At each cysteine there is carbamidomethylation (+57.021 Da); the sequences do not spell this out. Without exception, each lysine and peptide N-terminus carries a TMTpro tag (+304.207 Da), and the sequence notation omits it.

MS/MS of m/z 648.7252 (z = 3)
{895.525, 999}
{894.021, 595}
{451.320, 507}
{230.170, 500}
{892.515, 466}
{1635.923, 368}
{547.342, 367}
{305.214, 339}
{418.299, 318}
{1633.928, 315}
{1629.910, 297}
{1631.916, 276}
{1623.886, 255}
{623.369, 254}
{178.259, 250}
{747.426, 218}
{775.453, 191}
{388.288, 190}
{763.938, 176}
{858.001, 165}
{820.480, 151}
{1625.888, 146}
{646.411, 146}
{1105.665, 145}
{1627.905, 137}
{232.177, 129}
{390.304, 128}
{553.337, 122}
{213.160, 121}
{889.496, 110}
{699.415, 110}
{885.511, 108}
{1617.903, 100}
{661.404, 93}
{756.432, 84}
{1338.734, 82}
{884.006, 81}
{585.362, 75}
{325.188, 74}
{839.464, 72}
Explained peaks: 305.214 [tag ion], 390.304 [a1], 418.299 [b1], 451.320 [y1], 547.342 [b2], 585.362 [y5++], 623.369 [y3], 646.411 [b3], 661.404 [b6++], 699.415 [y7++], 747.426 [b8++], 763.938 [y8++], 775.453 [b4], 889.496 [b5]
Best candidate: LEVENKGDK
Est. probability: 99%
Calculated mass: 1943.1509 Da; Mass error: +1.5 ppm; Explained intensity: 33%; Cleavages seen: 7 of 8; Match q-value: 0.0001; Protein: Myomesin-1 (Myom1, Q62234); Order taken from the database: G7-D8

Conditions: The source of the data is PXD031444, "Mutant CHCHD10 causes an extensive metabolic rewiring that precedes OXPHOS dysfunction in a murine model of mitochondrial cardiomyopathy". The sample analysed here came from Mus musculus. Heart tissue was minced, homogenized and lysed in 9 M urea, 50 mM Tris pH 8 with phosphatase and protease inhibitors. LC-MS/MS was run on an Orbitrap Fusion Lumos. Sample details: material: heart. Digestion protease: trypsin. Instrument = Orbitrap Fusion Lumos; fragmentation = HCD.